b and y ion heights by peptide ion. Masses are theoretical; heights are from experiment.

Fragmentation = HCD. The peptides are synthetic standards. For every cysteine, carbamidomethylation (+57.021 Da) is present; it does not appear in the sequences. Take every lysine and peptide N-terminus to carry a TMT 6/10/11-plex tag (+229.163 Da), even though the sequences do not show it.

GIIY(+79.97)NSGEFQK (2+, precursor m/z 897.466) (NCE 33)
* [287.192, 529] b1
* [376.276, 889] y1
* [400.276, 999] b2
* [504.334, 410] y2
* [513.360, 619] b3
* [651.403, 519] y3
* [756.389, 300] b4
* [780.445, 90] y4
* [837.467, 380] y5
* [870.432, 310] b5
* [924.499, 300] y6
* [957.464, 120] b6
* [1014.486, 70] b7
* [1038.542, 300] y7
* [1143.528, 290] b8
* [1281.571, 330] y8
* [1290.597, 160] b9
* [1394.656, 260] y9
* [1418.656, 180] b10
* [1507.740, 80] y10

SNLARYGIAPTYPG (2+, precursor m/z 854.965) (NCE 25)
* [173.092, 190] y2
* [317.202, 20] b1
* [336.155, 60] y3
* [431.245, 10] b2
* [534.256, 100] y5
* [544.329, 20] b3
* [552.822, 10] b8^2+
* [588.340, 70] b9^2+
* [605.293, 30] y6
* [615.366, 10] b4
* [636.867, 30] b10^2+
* [687.391, 160] b11^2+
* [768.922, 999] b12^2+
* [771.467, 10] b5
* [817.449, 40] b13^2+
* [1104.636, 30] b8
* [1165.600, 20] y11
* [1175.673, 100] b9
* [1373.774, 30] b11
* [1392.727, 10] y13
* [1536.837, 70] b12

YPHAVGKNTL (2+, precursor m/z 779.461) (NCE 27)
* [393.234, 999] b1
* [490.286, 30] b2
* [534.822, 20] y8^2+
* [583.348, 559] y9^2+
* [606.369, 110] b7^2+
* [627.345, 90] b3
* [663.390, 80] b8^2+
* [698.382, 110] b4
* [704.450, 20] y4
* [713.914, 160] b9^2+
* [761.472, 220] y5
* [797.451, 120] b5
* [860.540, 110] y6
* [931.577, 100] y7
* [1068.636, 50] y8
* [1165.689, 729] y9